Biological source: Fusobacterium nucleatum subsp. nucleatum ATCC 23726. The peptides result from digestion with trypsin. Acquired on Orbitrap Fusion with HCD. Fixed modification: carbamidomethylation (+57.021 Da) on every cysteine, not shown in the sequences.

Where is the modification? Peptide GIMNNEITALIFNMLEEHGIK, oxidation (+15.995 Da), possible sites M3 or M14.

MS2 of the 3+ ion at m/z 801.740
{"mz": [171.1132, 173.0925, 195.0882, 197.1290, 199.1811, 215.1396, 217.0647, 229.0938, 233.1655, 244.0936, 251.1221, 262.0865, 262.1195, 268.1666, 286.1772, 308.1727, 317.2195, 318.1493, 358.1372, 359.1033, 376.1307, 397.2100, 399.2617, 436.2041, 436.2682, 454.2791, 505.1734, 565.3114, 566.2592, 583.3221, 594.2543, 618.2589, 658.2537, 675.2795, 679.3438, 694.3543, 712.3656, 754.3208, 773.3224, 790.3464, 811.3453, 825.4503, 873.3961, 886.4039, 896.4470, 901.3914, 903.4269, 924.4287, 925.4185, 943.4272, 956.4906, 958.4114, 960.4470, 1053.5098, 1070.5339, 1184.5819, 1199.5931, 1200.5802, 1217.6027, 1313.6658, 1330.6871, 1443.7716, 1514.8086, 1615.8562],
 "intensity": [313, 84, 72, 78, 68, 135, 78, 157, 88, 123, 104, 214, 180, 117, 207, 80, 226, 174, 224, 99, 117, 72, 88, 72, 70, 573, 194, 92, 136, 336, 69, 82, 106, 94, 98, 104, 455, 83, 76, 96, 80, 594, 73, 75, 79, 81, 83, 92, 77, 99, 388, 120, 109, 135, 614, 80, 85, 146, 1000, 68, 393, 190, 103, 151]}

The position is M3, as in GIM(ox)NNEITALIFNMLEEHGIK. The fragment evidence, y9 at 1070.5339, y10 at 1217.6027 and y11 at 1330.6871, agrees with M3 but not with M14.

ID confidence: almost certain
Fragment matches: 317.22 -> y3, 454.28 -> y4, 583.32 -> y5, 712.37 -> y6, 825.45 -> y7, 956.49 -> y8, 1070.53 -> y9, 1217.60 -> y10, 1330.69 -> y11, 1443.77 -> y12, 1514.81 -> y13, 1615.86 -> y14, 171.11 -> b2, 318.15 -> b3, 675.28 -> b6, 960.45 -> b9, 436.27 -> y4-H2O, 565.31 -> y5-H2O, 694.35 -> y6-H2O, 1053.51 -> y9-NH3, 1199.59 -> y10-H2O, 1200.58 -> y10-NH3, 1313.67 -> y11-NH3, 658.25 -> b6-NH3, 896.45 -> b9-CH4SO, 943.43 -> b9-NH3, 173.09 -> internal TA, 195.09 -> internal HG, 197.13 -> internal IT-H2O, 215.14 -> internal IT, 229.09 -> internal NN, 244.09 -> internal NE, 262.09 -> internal M(ox)N, 262.12 -> internal FN, 268.17 -> internal ITA-H2O, 286.18 -> internal ITA, 308.17 -> internal HGI, 358.14 -> internal NNE, 376.13 -> internal M(ox)NN, 399.26 -> internal ITAL, 505.17 -> internal M(ox)NNE